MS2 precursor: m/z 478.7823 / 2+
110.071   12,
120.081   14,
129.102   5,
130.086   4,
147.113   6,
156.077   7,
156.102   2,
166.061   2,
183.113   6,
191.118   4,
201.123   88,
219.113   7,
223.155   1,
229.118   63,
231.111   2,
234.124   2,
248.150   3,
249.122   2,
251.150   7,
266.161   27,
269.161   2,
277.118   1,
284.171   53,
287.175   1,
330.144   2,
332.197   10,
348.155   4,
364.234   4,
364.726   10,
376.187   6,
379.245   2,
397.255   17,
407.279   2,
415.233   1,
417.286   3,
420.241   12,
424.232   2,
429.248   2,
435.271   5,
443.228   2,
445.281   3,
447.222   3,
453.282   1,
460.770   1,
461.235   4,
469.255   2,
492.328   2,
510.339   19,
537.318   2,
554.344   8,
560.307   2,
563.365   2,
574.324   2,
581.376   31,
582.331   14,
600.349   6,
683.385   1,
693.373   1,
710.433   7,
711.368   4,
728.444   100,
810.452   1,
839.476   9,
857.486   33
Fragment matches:
110.071,imm(H)
120.081,imm(F)
129.102,y1-18
130.086,y1-17
147.113,y1
191.118,int FA-28
201.123,a2
219.113,int FA
223.155,int IH-28
229.118,b2
249.122,int EF-28
251.150,int IH
266.161,y2-18
277.118,int EF
284.171,y2
330.144,int EFA-18
332.197,int FAL
348.155,int EFA
364.234,int LIH
364.726,y6^2
376.187,b3
379.245,y3-18
397.255,y3
420.241,y7-18^2
429.248,y7^2
435.271,int ALIH
445.281,int FALI
447.222,b4
461.235,int EFAL
492.328,y4-18
510.339,y4
560.307,b5
581.376,y5
728.444,y6
810.452,b7
839.476,y7-18
857.486,y7
Rank 1: VEFALIHK (prob. 99%)
Elemental formula: C46H73N11O11; Explained intensity: 87%; Bond coverage: 7 of 7; Protein: Ribose-phosphate pyrophosphokinase 2 (PRPS2, P11908); Position in protein: 187-194; Neutral mass: 955.550 Da; Residues the ladder does not order: none

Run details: Source species: Homo sapiens. Precursors were fragmented using HCD.